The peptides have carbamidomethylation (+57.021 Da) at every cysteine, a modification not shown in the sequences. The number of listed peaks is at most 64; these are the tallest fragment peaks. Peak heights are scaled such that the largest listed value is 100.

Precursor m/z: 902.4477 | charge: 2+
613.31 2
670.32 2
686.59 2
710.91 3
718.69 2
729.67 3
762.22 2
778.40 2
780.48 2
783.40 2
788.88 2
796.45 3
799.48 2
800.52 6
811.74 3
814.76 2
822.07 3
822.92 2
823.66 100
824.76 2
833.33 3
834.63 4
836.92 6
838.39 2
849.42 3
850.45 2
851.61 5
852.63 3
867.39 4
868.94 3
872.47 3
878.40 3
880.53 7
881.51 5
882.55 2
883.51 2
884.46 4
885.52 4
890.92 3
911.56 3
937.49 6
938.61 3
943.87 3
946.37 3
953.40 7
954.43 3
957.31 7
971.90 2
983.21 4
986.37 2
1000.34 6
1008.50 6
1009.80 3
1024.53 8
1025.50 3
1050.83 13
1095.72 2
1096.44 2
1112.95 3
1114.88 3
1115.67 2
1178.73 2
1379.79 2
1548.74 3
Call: TGPP[Oxidation]GP[Oxidation]SGIAGPP[Oxidation]GPP[Oxidation]GAAGK, probability 0.60; TGP[Oxidation]P[Oxidation]GPSGIAGPP[Oxidation]GPP[Oxidation]GAAGK, probability 0.05
The fragments leave the site open.
Neutral mass: 1802.881 Da
Annotation, assuming the first: {"613.31": "y7", "670.32": "y8 +G", "783.40": "y9 +P[Oxidation]", "880.53": "y10 +P", "937.49": "y11 +G", "1008.50": "y12 +A", "1548.74": "y18", "823.66": "y19^2 +P", "796.45": "b9", "867.39": "b10 +A", "778.40": "b9-18", "849.42": "b10-18", "850.45": "b10-18 13C", "881.51": "y10 13C", "938.61": "y11 13C"}

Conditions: Species sampled: Mus musculus. Proteins were digested with trypsin. The instrument was LTQ Orbitrap Elite. The fragment scans are low resolution (about ±0.5 m/z).